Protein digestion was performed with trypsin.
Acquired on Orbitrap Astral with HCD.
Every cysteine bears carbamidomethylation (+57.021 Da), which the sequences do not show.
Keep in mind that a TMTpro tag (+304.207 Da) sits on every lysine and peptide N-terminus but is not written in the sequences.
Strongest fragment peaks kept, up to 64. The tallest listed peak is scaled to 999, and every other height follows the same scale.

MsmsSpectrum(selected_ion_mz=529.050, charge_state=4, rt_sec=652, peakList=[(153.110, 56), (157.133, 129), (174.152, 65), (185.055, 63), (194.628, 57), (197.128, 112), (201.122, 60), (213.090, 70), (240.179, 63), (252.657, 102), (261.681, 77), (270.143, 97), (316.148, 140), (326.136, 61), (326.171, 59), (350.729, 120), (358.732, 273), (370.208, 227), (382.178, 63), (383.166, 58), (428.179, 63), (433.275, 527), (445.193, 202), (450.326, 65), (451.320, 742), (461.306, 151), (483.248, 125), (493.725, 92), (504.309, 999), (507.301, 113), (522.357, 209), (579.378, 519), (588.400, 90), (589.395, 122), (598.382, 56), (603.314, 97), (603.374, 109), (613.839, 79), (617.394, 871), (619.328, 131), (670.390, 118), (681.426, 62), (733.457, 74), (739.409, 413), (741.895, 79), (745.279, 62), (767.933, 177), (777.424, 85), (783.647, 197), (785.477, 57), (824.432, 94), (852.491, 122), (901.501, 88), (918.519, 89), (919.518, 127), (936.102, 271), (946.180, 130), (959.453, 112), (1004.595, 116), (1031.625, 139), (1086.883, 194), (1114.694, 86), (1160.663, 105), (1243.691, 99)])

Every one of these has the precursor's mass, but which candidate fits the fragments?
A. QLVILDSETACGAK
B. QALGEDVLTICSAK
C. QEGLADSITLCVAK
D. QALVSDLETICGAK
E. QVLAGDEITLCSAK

Best fit: D

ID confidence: 99%
Annotation: y2 2+ at 261.681, int SDL at 316.148, y4 2+ at 370.208, b1 at 433.275, int SDLE at 445.193, y1 at 451.320, b2 at 504.309, y2 at 522.357, y3 at 579.378, a3 at 589.395, b3 at 617.394, y4 at 739.409, b5-H2O at 785.477, y5 at 852.491, b6-NH3 at 901.501, b6 at 918.519, b8 at 1160.663, b9-H2O at 1243.691